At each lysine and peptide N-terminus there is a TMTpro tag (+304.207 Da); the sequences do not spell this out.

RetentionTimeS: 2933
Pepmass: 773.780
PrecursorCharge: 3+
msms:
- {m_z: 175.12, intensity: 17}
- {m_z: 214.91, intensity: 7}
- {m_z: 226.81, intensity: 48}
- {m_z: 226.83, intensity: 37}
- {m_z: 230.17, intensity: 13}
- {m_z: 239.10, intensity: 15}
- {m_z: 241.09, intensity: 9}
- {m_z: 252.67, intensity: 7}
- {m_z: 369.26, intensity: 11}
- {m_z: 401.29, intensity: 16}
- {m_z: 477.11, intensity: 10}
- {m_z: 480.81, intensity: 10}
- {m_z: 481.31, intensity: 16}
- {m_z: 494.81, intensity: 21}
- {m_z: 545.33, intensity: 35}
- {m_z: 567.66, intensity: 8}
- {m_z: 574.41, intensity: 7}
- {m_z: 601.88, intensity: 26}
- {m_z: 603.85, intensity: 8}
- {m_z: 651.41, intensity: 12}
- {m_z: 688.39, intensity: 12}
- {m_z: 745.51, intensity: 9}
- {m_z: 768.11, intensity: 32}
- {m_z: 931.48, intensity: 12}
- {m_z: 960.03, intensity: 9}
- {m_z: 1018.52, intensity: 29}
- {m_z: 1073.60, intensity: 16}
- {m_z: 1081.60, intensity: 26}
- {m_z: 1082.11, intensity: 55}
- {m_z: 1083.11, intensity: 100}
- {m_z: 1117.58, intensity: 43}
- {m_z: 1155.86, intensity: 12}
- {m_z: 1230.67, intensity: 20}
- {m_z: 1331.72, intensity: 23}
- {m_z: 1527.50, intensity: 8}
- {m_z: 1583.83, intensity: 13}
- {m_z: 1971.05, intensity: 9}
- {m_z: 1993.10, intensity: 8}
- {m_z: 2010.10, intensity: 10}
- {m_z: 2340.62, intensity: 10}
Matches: {"KNHTIVSNESAEIIR": "confident"}
Backbone bonds with an ion: 9 of 14
Neutral mass: 2318.318 Da
Order taken from the database: N2-H3, N8-E9, S10-E12
Peak assignments: {"175.12": "y1+", "369.26": "b1++", "401.29": "y3+", "494.81": "b3++", "545.33": "b4++", "601.88": "b5++", "651.41": "b6++", "688.39": "y6+", "768.11": "prec-NH3+++", "931.48": "y8+", "960.03": "b12++", "1018.52": "y9+", "1117.58": "y10+", "1230.67": "y11+", "1331.72": "y12+"}

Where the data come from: Protein digestion was performed with trypsin. Data acquired on Orbitrap Fusion Lumos.